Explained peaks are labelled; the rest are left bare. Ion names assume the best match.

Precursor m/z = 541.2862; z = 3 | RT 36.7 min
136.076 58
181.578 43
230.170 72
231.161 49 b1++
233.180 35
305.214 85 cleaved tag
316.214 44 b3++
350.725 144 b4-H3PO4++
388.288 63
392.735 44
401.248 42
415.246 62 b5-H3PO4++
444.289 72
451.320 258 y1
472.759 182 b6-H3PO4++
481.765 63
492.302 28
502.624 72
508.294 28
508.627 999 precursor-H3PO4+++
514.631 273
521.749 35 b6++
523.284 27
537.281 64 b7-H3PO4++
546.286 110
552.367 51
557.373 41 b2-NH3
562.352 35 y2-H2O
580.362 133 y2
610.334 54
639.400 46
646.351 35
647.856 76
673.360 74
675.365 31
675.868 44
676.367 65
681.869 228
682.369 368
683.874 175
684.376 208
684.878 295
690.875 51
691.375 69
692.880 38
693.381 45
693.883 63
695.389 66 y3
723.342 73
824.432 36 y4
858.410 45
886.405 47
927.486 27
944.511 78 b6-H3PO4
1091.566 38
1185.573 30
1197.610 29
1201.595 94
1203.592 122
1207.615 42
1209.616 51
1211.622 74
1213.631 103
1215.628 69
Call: (tmtpro)-RIGS(ph)EDEK(tmtpro) 0.99
Mods: a TMTpro tag on the N-terminus, phosphorylation on S4 and a TMTpro tag on K8; Calculated mass: 1620.8369 Da; Precursor mass error: -0.1 ppm; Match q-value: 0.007; Source protein: Tyrosine-protein phosphatase non-receptor type 2 (Ptpn2, Q06180); Protein's organism: Mus musculus; Stretches of unproven order: I2-G3

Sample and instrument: The sample under study is from Mus musculus. The sample: material: bone marrow-derived macrophages. Protease used: trypsin. Recorded with HCD fragmentation (instrument: Orbitrap Eclipse).